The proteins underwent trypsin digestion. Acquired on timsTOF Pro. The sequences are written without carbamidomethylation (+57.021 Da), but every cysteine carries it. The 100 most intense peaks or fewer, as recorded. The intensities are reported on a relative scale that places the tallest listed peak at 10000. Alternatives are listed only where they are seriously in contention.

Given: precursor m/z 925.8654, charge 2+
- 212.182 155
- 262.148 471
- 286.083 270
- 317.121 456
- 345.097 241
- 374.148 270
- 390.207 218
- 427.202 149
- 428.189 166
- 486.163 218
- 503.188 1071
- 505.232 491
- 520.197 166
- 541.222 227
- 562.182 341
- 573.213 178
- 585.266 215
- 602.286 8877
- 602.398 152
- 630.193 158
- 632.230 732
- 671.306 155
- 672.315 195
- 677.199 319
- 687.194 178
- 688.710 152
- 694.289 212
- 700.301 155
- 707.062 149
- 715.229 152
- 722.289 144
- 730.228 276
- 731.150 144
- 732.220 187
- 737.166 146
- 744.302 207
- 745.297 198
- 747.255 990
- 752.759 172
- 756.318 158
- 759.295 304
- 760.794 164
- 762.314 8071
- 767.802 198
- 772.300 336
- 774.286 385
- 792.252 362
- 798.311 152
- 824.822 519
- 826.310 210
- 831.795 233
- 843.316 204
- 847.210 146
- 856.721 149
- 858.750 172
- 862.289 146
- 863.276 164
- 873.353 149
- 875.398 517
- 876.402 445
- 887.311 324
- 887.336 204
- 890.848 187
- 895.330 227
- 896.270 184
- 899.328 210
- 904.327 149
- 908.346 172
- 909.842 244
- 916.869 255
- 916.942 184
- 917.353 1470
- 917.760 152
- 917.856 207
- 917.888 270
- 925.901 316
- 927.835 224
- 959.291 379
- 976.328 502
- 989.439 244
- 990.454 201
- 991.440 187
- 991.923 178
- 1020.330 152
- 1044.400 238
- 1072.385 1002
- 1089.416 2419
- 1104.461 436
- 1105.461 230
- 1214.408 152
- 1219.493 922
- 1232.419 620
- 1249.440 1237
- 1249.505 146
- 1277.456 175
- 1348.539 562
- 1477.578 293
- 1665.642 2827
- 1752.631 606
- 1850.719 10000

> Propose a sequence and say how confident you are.
- ANMGEEDDNICPDQSR - 0.99

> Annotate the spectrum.
y2 (262.148); b3 (317.121); b4 (374.148); y3 (390.207); b5-NH3 (486.163); b5 (503.188); y4 (505.232); y5-NH3 (585.266); y5 (602.286); b6 (632.230); b7-NH3 (730.228); y6-H2O (744.302); b7 (747.255); y13-NH3++ (759.295); y6 (762.314); y13++ (767.802); b8 (862.289); y7 (875.398); y7 13C (876.402); precursor-NH3++ (917.353); precursor-NH3++ 13C (917.856); b9-NH3 (959.291); b9 (976.328); y8 (989.439); b10-NH3 (1072.385); b10 (1089.416); y9 (1104.461); y9 13C (1105.461); y10 (1219.493); b11-NH3 (1232.419); b11 (1249.440); y11 (1348.539); y12 (1477.578); y14 (1665.642); precursor (1850.719)

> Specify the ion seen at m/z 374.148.
The annotation at m/z 374.148 is b4, which stands for the first 4 residues (ANMG), charge 1+.